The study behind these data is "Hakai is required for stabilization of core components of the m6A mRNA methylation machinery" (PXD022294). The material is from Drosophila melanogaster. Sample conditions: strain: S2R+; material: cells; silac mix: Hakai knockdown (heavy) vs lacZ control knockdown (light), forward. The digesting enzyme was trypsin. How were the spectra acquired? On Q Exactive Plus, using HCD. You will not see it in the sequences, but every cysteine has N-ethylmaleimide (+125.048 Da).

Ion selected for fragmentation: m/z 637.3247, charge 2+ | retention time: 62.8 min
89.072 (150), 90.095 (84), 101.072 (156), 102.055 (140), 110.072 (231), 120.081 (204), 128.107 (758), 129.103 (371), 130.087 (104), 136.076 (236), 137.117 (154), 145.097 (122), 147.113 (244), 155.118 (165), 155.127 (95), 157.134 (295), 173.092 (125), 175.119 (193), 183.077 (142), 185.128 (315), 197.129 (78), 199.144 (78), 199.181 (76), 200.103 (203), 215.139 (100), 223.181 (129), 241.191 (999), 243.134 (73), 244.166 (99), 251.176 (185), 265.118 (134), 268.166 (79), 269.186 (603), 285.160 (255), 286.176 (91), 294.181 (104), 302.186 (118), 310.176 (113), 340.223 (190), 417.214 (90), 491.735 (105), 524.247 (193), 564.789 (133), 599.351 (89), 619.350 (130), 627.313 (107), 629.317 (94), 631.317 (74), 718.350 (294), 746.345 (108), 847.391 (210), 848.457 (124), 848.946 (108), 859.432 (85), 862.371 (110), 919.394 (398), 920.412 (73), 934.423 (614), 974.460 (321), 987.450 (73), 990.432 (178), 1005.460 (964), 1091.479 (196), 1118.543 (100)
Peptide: (ac)-LLASESNENVR
Assignment confidence: 70%
Also possible: something unlisted, 30%
Precursor neutral mass: 1272.635 Da
Ions assigned: y1+ (175.12), y5+ (631.32), y6+ (718.35), y7+ (847.39), y8+ (934.42), y9+ (1005.46), y10+ (1118.54), b2+ (269.19), b3+ (340.22), y9-H2O+ (987.45), b2-H2O+ (251.18), a1+ (128.11), a2+ (241.19), internal LA-CO (157.13), internal LA (185.13), E immonium (102.06)